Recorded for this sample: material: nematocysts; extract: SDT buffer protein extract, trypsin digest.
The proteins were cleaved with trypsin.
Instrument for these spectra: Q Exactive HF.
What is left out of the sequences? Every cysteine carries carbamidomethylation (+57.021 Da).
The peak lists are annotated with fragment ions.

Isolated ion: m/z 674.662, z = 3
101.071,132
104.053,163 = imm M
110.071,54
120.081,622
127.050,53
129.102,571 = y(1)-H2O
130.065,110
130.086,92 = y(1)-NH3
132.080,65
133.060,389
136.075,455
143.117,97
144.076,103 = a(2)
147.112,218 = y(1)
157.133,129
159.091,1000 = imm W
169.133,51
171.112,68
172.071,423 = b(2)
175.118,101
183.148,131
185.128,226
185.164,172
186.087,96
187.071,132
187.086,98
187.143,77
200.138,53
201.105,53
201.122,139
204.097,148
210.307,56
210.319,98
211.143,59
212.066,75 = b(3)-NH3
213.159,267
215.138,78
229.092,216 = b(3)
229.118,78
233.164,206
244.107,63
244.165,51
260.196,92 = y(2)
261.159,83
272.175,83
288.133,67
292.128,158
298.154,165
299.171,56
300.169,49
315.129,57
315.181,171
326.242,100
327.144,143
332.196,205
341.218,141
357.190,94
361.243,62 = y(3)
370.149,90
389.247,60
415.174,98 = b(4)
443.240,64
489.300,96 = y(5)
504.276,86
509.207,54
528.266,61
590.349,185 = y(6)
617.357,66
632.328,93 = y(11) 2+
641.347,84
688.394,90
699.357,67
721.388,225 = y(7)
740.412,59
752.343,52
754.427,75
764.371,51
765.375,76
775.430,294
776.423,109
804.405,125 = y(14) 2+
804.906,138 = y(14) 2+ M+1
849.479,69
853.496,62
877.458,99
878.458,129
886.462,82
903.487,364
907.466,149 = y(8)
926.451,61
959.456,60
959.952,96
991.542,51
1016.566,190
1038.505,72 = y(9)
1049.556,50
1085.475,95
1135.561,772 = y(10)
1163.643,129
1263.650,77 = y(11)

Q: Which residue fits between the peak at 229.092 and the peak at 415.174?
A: The separation is 186.082, consistent with tryptophan (W) at residue mass 186.079.

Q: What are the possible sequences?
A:
1) NGGWGTWKPMWMTGATLK - 99%

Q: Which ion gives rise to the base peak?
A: The identity of the m/z 159.091 peak is imm W: the immonium ion of tryptophan.

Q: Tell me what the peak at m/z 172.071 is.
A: The annotation at m/z 172.071 is b(2), which stands for the first 2 residues (NG), charge 1+.